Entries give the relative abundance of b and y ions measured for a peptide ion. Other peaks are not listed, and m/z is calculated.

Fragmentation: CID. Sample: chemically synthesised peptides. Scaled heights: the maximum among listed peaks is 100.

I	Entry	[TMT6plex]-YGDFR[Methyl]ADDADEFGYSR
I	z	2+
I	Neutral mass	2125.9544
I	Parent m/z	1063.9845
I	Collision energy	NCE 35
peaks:
393.234 / 3 b1
450.255 / 3 b2
472.709 / 1 y8^2
482.236 / 2 y4
565.282 / 65 b3
592.283 / 3 b8^2
623.255 / 1 y11^2
629.304 / 21 y5
685.315 / 8 b10^2
712.350 / 3 b4
749.836 / 2 b11^2
758.347 / 84 y6
781.847 / 83 y13^2
823.370 / 1 b12^2
839.361 / 1 y14^2
851.881 / 3 b13^2
867.871 / 1 y15^2
873.374 / 4 y7
882.467 / 7 b5
933.413 / 6 b14^2
944.411 / 100 y8
953.504 / 3 b6
976.929 / 5 b15^2
1059.438 / 35 y9
1068.531 / 36 b7
1174.465 / 4 y10
1183.558 / 90 b8
1245.502 / 9 y11
1254.595 / 2 b9
1369.622 / 61 b10
1415.619 / 1 y12
1498.665 / 8 b11
1562.687 / 20 y13
1645.733 / 1 b12
1952.850 / 1 b15
//

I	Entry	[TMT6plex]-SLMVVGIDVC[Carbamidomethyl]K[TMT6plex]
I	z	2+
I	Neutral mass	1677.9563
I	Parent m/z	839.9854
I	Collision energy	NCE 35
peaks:
317.202 / 13 b1
376.276 / 20 y1
430.286 / 27 b2
536.306 / 24 y2
561.327 / 63 b3
635.375 / 78 y3
660.395 / 84 b4
750.402 / 44 y4
759.464 / 68 b5
816.485 / 33 b6
863.486 / 15 y5
920.507 / 100 y6
929.569 / 23 b7
1019.576 / 70 y7
1044.596 / 60 b8
1118.644 / 35 y8
1143.665 / 9 b9
1249.685 / 21 y9
1303.695 / 6 b10
1362.769 / 9 y10
//

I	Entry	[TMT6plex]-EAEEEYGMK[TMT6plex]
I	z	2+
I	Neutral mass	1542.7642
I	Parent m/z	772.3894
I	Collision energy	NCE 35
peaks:
359.213 / 30 b1
364.204 / 1 y4^2
376.276 / 49 y1
430.250 / 20 b2
507.316 / 10 y2
557.768 / 1 y7^2
559.292 / 52 b3
564.338 / 48 y3
593.287 / 3 y8^2
688.335 / 68 b4
727.401 / 100 y4
817.378 / 62 b5
856.444 / 41 y5
980.441 / 31 b6
985.486 / 50 y6
1037.463 / 38 b7
1114.529 / 25 y7
1168.503 / 29 b8
1185.566 / 52 y8
//

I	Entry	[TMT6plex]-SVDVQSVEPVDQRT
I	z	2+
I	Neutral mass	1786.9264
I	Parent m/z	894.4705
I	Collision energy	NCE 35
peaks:
317.202 / 3 b1
404.225 / 99 y3
519.252 / 5 y4
531.298 / 1 b3
618.321 / 100 y5
629.325 / 2 y11^2
630.366 / 1 b4
715.373 / 68 y6
758.425 / 1 b5
834.941 / 27 b13^2
844.416 / 67 y7
845.457 / 44 b6
943.484 / 15 y8
944.525 / 34 b7
1073.568 / 83 b8
1170.620 / 71 b9
1257.643 / 1 y11
1269.689 / 7 b10
1384.716 / 100 b11
1471.739 / 6 y13
1512.774 / 2 b12
//

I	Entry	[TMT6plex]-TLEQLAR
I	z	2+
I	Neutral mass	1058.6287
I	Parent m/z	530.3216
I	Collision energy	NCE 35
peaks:
175.119 / 41 y1
246.156 / 5 y2
331.218 / 21 b1
359.240 / 5 y3
444.302 / 28 b2
487.299 / 87 y4
573.345 / 98 b3
616.341 / 19 y5
701.403 / 100 b4
729.425 / 40 y6
814.487 / 76 b5
885.524 / 91 b6
//

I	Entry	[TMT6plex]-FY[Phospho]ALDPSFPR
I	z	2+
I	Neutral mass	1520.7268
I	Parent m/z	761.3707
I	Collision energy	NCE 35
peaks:
272.172 / 2 y2
603.325 / 100 y5
691.305 / 1 b3
718.352 / 2 y6
804.389 / 2 b4
919.416 / 93 b5
//

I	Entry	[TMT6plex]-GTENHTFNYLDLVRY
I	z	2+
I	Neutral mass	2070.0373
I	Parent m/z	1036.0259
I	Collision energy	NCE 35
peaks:
338.182 / 4 y2
388.239 / 11 b2
437.251 / 4 y3
508.754 / 1 b7^2
517.282 / 25 b3
550.335 / 100 y4
565.775 / 12 b8^2
631.325 / 27 b4
647.307 / 21 b9^2
665.362 / 13 y5
703.849 / 8 b10^2
720.867 / 3 y11^2
761.362 / 65 b11^2
768.384 / 27 b5
777.889 / 1 y12^2
778.446 / 12 y6
817.904 / 21 b12^2
842.410 / 3 y13^2
867.438 / 5 b13^2
869.431 / 17 b6
941.509 / 16 y7
945.489 / 83 b14^2
1016.500 / 11 b7
1055.552 / 15 y8
1130.543 / 15 b8
1202.620 / 21 y9
1293.606 / 12 b9
1303.668 / 28 y10
1406.690 / 12 b10
1440.727 / 19 y11
1521.717 / 71 b11
1554.770 / 19 y12
1634.801 / 4 b12
1683.812 / 4 y13
1733.870 / 7 b13
1784.860 / 1 y14
//

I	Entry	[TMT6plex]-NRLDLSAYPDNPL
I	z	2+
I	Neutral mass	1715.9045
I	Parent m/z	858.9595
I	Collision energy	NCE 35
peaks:
343.198 / 4 y3
344.213 / 1 b1
458.225 / 2 y4
500.314 / 6 b2
555.277 / 14 y5
581.825 / 18 b8^2
613.398 / 4 b3
630.351 / 7 b9^2
687.864 / 100 b10^2
718.341 / 7 y6
728.425 / 22 b4
744.886 / 31 b11^2
789.378 / 2 y7
793.412 / 12 b12^2
841.509 / 26 b5
928.541 / 2 b6
989.494 / 4 y9
999.578 / 11 b7
1162.642 / 41 b8
1374.721 / 6 b10
1488.764 / 10 b11
//

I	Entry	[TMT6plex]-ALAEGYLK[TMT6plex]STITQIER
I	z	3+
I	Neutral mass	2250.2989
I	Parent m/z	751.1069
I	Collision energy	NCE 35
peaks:
273.156 / 6 y4^2
301.207 / 22 b1
304.162 / 3 y2
414.291 / 21 b2
417.246 / 3 y3
485.328 / 20 b3
545.304 / 4 y4
614.371 / 36 b4
646.352 / 16 y5
652.890 / 60 y9^2
671.393 / 20 b5
696.419 / 30 b9^2
709.432 / 21 y10^2
759.436 / 10 y6
790.964 / 10 y11^2
803.484 / 40 b11^2
819.475 / 84 y12^2
834.456 / 19 b6
854.008 / 21 b12^2
860.484 / 13 y7
883.996 / 30 y13^2
918.038 / 55 b13^2
919.515 / 44 y14^2
947.516 / 49 y8
974.580 / 32 b14^2
976.057 / 69 y15^2
1039.101 / 100 b15^2
1304.774 / 6 y9
1417.858 / 2 y10
1637.942 / 1 y12
//

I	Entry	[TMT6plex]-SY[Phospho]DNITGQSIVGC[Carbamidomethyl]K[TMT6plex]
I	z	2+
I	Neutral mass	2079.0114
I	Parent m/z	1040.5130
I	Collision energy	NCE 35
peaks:
317.202 / 2 b1
376.276 / 22 y1
536.306 / 9 y2
539.300 / 2 y8^2
560.232 / 4 b2
593.328 / 86 y3
675.259 / 100 b3
692.396 / 62 y4
703.387 / 4 y11^2
760.901 / 2 y12^2
789.302 / 26 b4
805.480 / 24 y5
892.512 / 52 y6
902.386 / 42 b5
1003.434 / 19 b6
1020.571 / 16 y7
1060.455 / 9 b7
1077.592 / 45 y8
1178.640 / 52 y9
1188.514 / 34 b8
1275.546 / 4 b9
1291.724 / 12 y10
1388.630 / 18 b10
1405.767 / 85 y11
1487.698 / 46 b11
1520.794 / 11 y12
1544.719 / 7 b12
1704.750 / 10 b13
1763.824 / 3 y13
//

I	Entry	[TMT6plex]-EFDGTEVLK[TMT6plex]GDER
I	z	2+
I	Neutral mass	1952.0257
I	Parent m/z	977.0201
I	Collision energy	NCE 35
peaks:
304.162 / 26 y2
359.213 / 9 b1
419.188 / 1 y3
476.210 / 4 y4
506.281 / 6 b2
523.314 / 3 y7^2
621.308 / 100 b3
666.870 / 49 y10^2
678.330 / 2 b4
724.383 / 5 y11^2
739.419 / 4 b9^2
779.377 / 3 b5
797.917 / 21 y12^2
825.443 / 15 b11^2
833.468 / 9 y5
889.964 / 18 b12^2
908.420 / 18 b6
946.552 / 31 y6
1007.488 / 7 b7
1045.620 / 17 y7
1120.572 / 4 b8
1174.663 / 5 y8
1275.711 / 2 y9
1332.732 / 89 y10
1447.759 / 5 y11
1477.830 / 8 b9
1534.852 / 2 b10
1594.827 / 8 y12
1649.879 / 63 b11
1778.921 / 9 b12
//

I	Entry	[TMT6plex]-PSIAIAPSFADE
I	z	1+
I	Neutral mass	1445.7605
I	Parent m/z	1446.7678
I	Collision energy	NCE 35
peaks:
414.255 / 5 b2
481.193 / 2 y4
527.339 / 28 b3
598.376 / 62 b4
665.278 / 7 y6
711.460 / 78 b5
736.315 / 5 y7
782.497 / 100 b6
849.399 / 3 y8
879.550 / 2 b7
966.582 / 9 b8
1113.651 / 13 b9
1184.688 / 15 b10
1299.715 / 76 b11
//